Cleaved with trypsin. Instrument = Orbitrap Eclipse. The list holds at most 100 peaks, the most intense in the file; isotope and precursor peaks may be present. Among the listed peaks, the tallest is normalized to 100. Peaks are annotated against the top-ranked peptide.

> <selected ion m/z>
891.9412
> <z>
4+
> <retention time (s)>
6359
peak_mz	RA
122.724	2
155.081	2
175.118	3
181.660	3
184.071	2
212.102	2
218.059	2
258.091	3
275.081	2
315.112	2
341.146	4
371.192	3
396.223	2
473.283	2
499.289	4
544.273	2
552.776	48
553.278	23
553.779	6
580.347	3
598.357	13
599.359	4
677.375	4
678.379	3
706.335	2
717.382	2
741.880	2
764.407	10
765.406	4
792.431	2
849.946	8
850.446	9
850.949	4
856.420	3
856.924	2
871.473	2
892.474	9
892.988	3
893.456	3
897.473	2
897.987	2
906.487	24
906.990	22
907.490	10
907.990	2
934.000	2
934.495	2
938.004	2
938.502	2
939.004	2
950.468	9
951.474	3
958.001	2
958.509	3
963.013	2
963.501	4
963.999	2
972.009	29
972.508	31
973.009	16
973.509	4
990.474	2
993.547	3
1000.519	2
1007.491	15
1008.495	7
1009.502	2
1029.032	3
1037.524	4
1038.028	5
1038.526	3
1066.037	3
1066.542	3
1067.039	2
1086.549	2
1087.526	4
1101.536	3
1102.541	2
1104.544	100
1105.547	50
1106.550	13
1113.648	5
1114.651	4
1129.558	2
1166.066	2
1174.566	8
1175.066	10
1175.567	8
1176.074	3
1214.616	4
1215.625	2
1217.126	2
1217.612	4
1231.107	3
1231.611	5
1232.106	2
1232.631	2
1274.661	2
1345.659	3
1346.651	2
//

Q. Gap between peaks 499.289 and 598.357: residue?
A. Gap of 99.068 observed, consistent with residue mass 99.068 for valine (V).

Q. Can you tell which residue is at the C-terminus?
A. It is arginine (R).

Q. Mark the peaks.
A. [(155.081, "int(PG)"), (175.118, "y(1)"), (212.102, "int(NP)"), (218.059, "int(GC(+57.02))"), (275.081, "int(GC(+57.02)G)"), (341.146, "int(PGGE)"), (371.192, "b(4)"), (396.223, "int(PALN)"), (473.283, "y(4)"), (499.289, "b(5)"), (552.776, "y(11)^2+"), (553.278, "y(11)^2+ 13C"), (553.779, "y(11)^2+ 13C2"), (580.347, "b(6)-H2O"), (598.357, "b(6)"), (599.359, "b(6) 13C"), (677.375, "y(6)"), (678.379, "y(6) 13C"), (764.407, "y(7)"), (765.406, "y(7) 13C"), (792.431, "b(15)^2+"), (849.946, "b(16)^2+"), (850.446, "b(16)^2+ 13C"), (850.949, "b(16)^2+ 13C2"), (856.420, "y(32)^4+"), (897.473, "b(17)-H2O^2+"), (906.487, "b(17)^2+"), (906.990, "b(17)^2+ 13C"), (907.490, "b(17)^2+ 13C2"), (907.990, "b(17)^2+ 13C3"), (950.468, "y(9)"), (951.474, "y(9) 13C"), (963.501, "b(18)-NH3^2+"), (963.999, "b(18)-NH3^2+ 13C"), (972.009, "b(18)^2+"), (972.508, "b(18)^2+ 13C"), (973.009, "b(18)^2+ 13C2"), (973.509, "b(18)^2+ 13C3"), (990.474, "y(10)-NH3"), (1007.491, "y(10)"), (1008.495, "y(10) 13C"), (1009.502, "y(10) 13C2"), (1037.524, "b(19)^2+"), (1038.028, "b(19)^2+ 13C"), (1038.526, "b(19)^2+ 13C2"), (1066.037, "b(20)^2+"), (1066.542, "b(20)^2+ 13C"), (1067.039, "b(20)^2+ 13C2"), (1087.526, "y(11)-NH3"), (1104.544, "y(11)"), (1105.547, "y(11) 13C"), (1106.550, "y(11) 13C2"), (1174.566, "b(22)^2+"), (1175.066, "b(22)^2+ 13C"), (1175.567, "b(22)^2+ 13C2"), (1176.074, "b(22)^2+ 13C3"), (1231.107, "b(23)^2+"), (1231.611, "b(23)^2+ 13C"), (1232.106, "b(23)^2+ 13C2"), (1274.661, "y(13)")]

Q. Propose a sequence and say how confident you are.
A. AALDKVPALNPHQIDDLMMGC(+57.02)GLPGGESGFNIAR (confidence 0.99)